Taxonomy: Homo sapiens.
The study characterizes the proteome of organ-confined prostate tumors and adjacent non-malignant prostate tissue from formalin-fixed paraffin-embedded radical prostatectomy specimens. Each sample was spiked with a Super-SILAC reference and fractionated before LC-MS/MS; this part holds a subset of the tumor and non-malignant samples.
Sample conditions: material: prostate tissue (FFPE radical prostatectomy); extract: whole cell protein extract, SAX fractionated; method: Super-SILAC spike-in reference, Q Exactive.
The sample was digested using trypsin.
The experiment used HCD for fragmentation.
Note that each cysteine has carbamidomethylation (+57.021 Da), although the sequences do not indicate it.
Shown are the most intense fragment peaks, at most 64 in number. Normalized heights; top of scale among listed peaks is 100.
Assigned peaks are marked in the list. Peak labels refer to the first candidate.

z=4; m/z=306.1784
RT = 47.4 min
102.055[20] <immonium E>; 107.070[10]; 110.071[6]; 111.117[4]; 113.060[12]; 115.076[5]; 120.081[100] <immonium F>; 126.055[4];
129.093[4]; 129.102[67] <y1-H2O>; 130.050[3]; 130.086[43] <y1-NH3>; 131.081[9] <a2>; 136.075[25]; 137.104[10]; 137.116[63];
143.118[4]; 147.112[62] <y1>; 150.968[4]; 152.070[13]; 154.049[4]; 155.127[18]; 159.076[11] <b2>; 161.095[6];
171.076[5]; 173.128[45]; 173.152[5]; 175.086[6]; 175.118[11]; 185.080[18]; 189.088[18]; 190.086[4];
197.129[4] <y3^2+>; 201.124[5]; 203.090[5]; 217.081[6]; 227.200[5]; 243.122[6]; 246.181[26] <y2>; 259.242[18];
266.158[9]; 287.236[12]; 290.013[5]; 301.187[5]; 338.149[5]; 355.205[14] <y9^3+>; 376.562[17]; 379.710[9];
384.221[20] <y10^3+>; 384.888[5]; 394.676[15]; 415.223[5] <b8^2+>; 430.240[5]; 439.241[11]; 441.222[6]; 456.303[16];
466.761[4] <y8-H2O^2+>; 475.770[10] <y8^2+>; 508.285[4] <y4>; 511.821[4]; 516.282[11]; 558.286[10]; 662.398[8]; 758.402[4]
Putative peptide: ASIKKGEDFVK - 99%
Modified residues: none
Chemical formula: C55H92N14O17
Calculated mass: 1220.6765 Da
Share of listed intensity explained: 44%
Cleavages seen: 7 of 10
Protein: Malate dehydrogenase, mitochondrial (MDH2, P40926)
Species: Homo sapiens
Observed mass: 1220.684 Da
Order not shown by the fragments: K4-E7